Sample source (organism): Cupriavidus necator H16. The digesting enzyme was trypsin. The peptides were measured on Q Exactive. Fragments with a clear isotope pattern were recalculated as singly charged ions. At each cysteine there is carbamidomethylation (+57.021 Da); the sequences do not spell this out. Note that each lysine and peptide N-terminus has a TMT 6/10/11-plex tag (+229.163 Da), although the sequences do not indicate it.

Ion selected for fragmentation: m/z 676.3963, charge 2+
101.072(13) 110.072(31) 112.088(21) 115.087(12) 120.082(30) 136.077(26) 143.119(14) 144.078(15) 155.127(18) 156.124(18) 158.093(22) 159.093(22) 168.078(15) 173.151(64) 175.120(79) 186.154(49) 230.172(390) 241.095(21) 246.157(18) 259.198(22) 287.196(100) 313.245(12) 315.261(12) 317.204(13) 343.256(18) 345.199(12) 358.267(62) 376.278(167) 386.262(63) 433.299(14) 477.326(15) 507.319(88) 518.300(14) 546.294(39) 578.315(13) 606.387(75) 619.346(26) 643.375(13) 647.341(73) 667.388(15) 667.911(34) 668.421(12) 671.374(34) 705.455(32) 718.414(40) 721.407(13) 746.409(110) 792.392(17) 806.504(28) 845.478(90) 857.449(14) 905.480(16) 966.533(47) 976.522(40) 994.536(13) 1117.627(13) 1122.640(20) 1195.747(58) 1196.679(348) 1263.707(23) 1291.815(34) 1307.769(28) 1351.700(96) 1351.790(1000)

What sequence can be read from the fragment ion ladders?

The uncharged mass of the precursor at m/z 676.3963 (2+) is 1350.778 Da.

y ions in order from the C-terminus, measured from water plus a proton (19.018):
y1 376.278: +357.260 = K(+229.16)
y2 507.319: +131.041 = M
y3 606.387: +99.068 = V
y4 705.455: +99.068 = V
y5 806.504: +101.049 = T
y6 966.533: +160.029 = C(+57.02)
The gap from the last y ion to the whole peptide (MH+) is 385.25, which corresponds to a gap consistent with R, or G + V, after taking off the terminal +229.16

From a start of one proton (1.007), the b ions read from the N-terminal end:
b1 287.196: +286.189 = G with the terminal +229.16
b2 386.262: +99.066 = V
b3 546.294: +160.032 = C(+57.02)
b4 647.341: +101.047 = T
b5 746.409: +99.068 = V
b6 845.478: +99.069 = V
b7 976.522: +131.044 = M
From the final b ion to the full peptide (MH+, water subtracted): 357.25 = K(+229.16)

The peptide GVCTVVMK is the match, with a theoretical mass of 1350.777 Da.

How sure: very strong
Marked peaks: precursor = 1351.790 | whole tag = 230.172 | y1 = 376.278 | b5 = 746.409 | b1 = 287.196 | b6 = 845.478 | y2 = 507.319 | y3 = 606.387 | b4 = 647.341 | b2 = 386.262 | a2 = 358.267 | y6 = 966.533 | a5 = 718.414 | b7 = 976.522 | b3 = 546.294 | y4 = 705.455 | y5 = 806.504 | a4 = 619.346 | a1 = 259.198 | precursor-H2O 2+ = 667.388 | a3 = 518.300